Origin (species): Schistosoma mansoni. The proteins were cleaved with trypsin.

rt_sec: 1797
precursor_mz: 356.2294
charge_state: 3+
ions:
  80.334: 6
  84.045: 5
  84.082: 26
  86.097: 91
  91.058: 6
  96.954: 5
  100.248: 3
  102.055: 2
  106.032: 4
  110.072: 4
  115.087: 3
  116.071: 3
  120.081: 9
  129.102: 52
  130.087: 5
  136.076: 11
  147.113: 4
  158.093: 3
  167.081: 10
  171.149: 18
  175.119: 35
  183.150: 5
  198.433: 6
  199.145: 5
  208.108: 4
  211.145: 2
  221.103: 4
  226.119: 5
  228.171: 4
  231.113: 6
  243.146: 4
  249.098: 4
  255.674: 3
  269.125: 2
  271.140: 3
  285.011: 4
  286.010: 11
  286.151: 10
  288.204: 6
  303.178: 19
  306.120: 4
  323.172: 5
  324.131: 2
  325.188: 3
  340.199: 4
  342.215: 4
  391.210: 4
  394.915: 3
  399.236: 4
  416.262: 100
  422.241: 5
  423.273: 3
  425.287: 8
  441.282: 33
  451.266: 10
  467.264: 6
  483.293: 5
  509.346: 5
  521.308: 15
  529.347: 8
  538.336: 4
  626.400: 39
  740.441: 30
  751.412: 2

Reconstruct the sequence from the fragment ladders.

Converting the precursor at m/z 356.2294 (3+) to neutral mass gives 1065.666 Da.

y series, C-terminal residue first, counted from water plus a proton (19.018):
y1 175.119: +156.101 = R
y2 303.178: +128.059 = Q
y3 416.262: +113.084 = L/I
y4 529.347: +113.085 = L/I
y5 626.400: +97.053 = P
y6 740.441: +114.041 = N
Remainder from the last y ion to MH+: 326.23 = a gap that this step does not resolve

b series, N-terminal end first, starting from the mass of a proton (1.007):
b2 199.145: +198.138 = tentatively V + V
b4 441.282: +242.137 = a gap, perhaps E + L/I, or K + N
b5 538.336: +97.054 = P

b 199.145 plus y 740.441 differs from the neutral mass plus two protons by 128.09 = K

What the steps support is <gap 198.138>KNPLLQR; they leave the rest open. I and L are not distinguished.

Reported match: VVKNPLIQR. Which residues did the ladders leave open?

Gap 198.138 -> VV (198.137)
Calculated mass 1065.666 Da; observed 1065.666 Da.

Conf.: very strong
Fragment assignments: 416.262 y(3) | 86.097 immonium L/I | 626.400 y(5) | 175.119 y(1) | 441.282 b(4) | 740.441 y(6) | 84.082 immonium K-NH3 | 303.178 y(2) | 171.149 a(2) | 521.308 b(5)-NH3 | 286.151 y(2)-NH3 | 529.347 y(4) | 84.045 immonium Q-NH3 | 183.150 int(PL-CO) | 199.145 b(2) | 538.336 b(5) | 228.171 int(VK) | 342.215 int(VKN) | 399.236 y(3)-NH3 | 243.146 int(KN) | 340.199 int(KNP) | 158.093 y(1)-NH3 | 325.188 int(NPL) | 423.273 b(4)-H2O | 211.145 int(PL)